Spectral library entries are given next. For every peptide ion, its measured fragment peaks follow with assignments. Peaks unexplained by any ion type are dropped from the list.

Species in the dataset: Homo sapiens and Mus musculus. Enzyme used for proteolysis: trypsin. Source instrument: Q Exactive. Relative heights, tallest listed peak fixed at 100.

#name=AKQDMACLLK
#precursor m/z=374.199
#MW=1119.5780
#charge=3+
M/Z & Int. [%] & Annotation \\
84.044 & 4 & immonium Q-NH3 \\
84.081 & 19 & immonium K-NH3 \\
86.097 & 100 & immonium L/I \\
101.071 & 3 & immonium Q \\
104.053 & 20 & immonium M \\
129.102 & 35 & y1-H2O+ \\
130.086 & 8 & y1-NH3+ \\
147.112 & 18 & y1+ \\
200.138 & 5 & b2+ \\
222.115 & 3 & b4++ \\
260.196 & 14 & y2+ \\
288.136 & 8 & int. ACL \\
443.222 & 13 & b4+ \\
476.290 & 12 & y4+ \\
547.325 & 12 & y5+ \\
574.261 & 3 & b5+ \\
END
P(correct): 0.99